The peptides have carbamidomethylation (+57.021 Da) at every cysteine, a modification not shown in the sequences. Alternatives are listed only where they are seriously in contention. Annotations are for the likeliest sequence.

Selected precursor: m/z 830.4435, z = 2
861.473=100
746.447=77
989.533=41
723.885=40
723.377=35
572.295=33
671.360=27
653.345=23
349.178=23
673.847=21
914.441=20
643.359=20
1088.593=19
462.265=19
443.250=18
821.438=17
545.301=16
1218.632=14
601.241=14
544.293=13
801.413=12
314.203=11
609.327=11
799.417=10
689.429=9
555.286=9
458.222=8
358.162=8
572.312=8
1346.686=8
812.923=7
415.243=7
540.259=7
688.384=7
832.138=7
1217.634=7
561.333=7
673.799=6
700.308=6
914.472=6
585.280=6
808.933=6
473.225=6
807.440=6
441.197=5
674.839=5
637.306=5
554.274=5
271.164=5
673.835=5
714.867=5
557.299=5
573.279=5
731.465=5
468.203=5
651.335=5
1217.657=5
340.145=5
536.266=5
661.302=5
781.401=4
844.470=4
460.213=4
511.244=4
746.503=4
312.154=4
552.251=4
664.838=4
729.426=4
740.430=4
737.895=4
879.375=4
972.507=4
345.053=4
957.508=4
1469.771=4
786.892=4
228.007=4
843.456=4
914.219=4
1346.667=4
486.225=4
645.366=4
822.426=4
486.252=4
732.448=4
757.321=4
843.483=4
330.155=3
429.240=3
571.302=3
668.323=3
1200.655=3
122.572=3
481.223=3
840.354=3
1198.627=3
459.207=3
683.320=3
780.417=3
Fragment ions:
- 349.178: y(3)
- 462.265: y(4)
- 561.333: y(5)
- 689.429: y(6)
- 746.447: y(7)
- 861.473: y(8)
- 989.533: y(9)
- 1088.593: y(10)
- 1217.657: y(11)
- 609.327: y(11)++
- 1346.686: y(12)
- 673.847: y(12)++
- 723.377: y(13)++
- 314.203: b(3)
- 443.250: b(4)
- 572.295: b(5)
- 671.360: b(6)
- 799.417: b(7)
- 914.441: b(8)
- 1198.627: b(11)
- 729.426: y(7)-NH3
- 843.456: y(8)-H2O
- 972.507: y(9)-NH3
- 664.838: y(12)-H2O++
- 714.867: y(13)-NH3++
- 554.274: b(5)-H2O
- 653.345: b(6)-H2O
- 781.401: b(7)-H2O
- 544.293: a(5)
- 643.359: a(6)
- 821.438: parent-H2O++
- 358.162: int(VEE)
- 723.885: y(13)++ iso1
Top candidate: TIVEEVQDGKVISSR, probability 99%
Elemental formula: C70H122N20O26
Error: -6.9 ppm
Explained intensity: 65%
Bond coverage: 11 of 14
Stretches of unproven order: T1-I2, S13-R15

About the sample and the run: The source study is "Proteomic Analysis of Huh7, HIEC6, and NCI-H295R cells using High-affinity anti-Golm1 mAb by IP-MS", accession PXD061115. Derived from Homo sapiens. Sample details: strain: HIEC-6; treatment: anti-Golm1 (GP73) antibody pull-down; extract: immunoprecipitation. The proteins were cleaved with trypsin. Note that the instrument was Bruker Daltonics timsTOF series.